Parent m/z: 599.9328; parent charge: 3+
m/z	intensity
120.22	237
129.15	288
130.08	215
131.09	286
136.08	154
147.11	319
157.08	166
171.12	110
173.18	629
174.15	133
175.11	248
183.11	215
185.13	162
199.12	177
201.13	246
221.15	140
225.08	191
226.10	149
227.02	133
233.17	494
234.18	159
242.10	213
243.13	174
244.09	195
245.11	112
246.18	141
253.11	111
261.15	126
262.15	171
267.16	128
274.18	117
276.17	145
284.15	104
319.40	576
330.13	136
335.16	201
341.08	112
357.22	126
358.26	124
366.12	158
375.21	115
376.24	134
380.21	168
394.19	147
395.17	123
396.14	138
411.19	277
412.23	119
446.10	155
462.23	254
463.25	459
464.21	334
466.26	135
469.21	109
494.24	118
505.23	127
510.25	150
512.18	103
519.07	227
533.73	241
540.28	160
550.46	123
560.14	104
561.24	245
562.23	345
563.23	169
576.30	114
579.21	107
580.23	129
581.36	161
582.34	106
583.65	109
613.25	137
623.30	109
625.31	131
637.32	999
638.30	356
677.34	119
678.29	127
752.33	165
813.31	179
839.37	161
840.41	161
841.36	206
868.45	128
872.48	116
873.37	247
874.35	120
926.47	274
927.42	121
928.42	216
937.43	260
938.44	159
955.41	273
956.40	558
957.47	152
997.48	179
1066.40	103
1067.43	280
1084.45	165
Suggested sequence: QS[Phospho]SLTFQSSDPEHVR
How sure: possible
Lower-ranked matches: QSS[Phospho]LTFQSSDPEHVR, unlikely; QSSLT[Phospho]FQSSDPEHVR, unlikely
From protein: Cordon-bleu protein-like 1 (Cobll1, Q3UMF0)
Taxon: Mus musculus
Precursor neutral mass: 1796.777 Da
Fragment assignments (best match): 120.22 (imm(F)), 175.11 (y1), 274.18 (y2), 319.40 (y5²⁺), 411.19 (y3), 540.28 (y4), 579.21 (b5-H2O), 637.32 (y5), 638.30 (y5 13C), 752.33 (y6), 839.37 (y7), 872.48 (b7), 926.47 (y8), 927.42 (y8 13C)

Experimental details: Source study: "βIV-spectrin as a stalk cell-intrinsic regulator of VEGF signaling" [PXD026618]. The analysed material came from Mus musculus. Sample details: material: endothelial cells. Instrument | Orbitrap Fusion Lumos. Low-resolution MS/MS; allow 0.5 m/z on fragment masses.